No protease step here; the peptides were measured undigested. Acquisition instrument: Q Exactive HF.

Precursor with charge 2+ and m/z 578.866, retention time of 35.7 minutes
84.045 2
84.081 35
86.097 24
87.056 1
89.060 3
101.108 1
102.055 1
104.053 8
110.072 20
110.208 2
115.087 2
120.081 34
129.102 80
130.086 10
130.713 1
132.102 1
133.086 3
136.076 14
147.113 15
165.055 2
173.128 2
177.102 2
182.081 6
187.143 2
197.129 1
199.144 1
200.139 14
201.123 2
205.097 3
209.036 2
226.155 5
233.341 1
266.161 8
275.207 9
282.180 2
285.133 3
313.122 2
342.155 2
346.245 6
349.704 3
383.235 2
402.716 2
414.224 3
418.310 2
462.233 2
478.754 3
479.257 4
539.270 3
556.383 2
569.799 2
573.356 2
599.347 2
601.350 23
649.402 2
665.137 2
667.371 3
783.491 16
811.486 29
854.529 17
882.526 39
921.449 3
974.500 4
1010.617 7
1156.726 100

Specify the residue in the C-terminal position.
Lysine, K.

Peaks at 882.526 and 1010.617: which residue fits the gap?
Taking the difference yields 128.091, in agreement with lysine (K), residue mass 128.095.

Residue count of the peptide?
The peptide has 10 residues.

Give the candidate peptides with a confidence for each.
RLMSLPIAKK
Confidence in the match: 0.99

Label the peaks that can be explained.
84.081 = immonium K-NH3; 86.097 = immonium L/I; 101.108 = immonium K; 104.053 = immonium M; 129.102 = y(1)-H2O; 130.086 = y(1)-NH3; 147.113 = y(1); 275.207 = y(2); 282.180 = internal PIA; 346.245 = y(3); 349.704 = b(6)++; 556.383 = y(5); 573.356 = a(5); 601.350 = b(5); 783.491 = a(7); 811.486 = b(7); 854.529 = a(8); 882.526 = b(8); 1010.617 = b(9); 1156.726 = precursor